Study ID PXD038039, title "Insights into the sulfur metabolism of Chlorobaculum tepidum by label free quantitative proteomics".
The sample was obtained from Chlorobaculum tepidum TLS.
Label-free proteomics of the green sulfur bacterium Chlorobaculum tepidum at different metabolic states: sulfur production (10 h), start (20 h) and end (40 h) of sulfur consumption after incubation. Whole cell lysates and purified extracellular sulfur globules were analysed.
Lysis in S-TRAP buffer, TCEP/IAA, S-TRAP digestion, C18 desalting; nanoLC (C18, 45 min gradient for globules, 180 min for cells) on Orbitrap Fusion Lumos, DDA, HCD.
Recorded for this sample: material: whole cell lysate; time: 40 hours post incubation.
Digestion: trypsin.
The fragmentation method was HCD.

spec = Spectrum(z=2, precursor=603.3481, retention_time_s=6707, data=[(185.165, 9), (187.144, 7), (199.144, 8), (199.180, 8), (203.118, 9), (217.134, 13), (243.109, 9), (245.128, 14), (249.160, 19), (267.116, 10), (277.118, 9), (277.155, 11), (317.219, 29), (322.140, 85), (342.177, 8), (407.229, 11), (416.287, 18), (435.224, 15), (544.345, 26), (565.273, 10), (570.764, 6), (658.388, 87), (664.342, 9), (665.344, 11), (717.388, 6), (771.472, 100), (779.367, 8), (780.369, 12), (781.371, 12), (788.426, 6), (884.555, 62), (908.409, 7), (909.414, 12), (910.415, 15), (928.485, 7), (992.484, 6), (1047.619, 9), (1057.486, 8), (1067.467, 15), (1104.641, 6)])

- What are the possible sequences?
  #1 TGYLINGAVGLK, probability 0.99

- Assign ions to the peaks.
  317.219  y3 +GLK
416.287  y4 +V
544.345  y6 +GA
658.388  y7 +N
771.472  y8 +I
884.555  y9 +L
1047.619  y10 +Y
1104.641  y11 +G
322.140  b3 +TGY
435.224  b4 +L
928.485  b10-H2O
407.229  a4
243.109  int. NGA
249.160  int. YL-CO
277.155  int. YL
342.177  int. NGAV
Probably mixed in: M(ox)FEDVFNER/2 at m/z 601.76, with y4 565.273, y5 664.342, y6 779.367, y7 908.409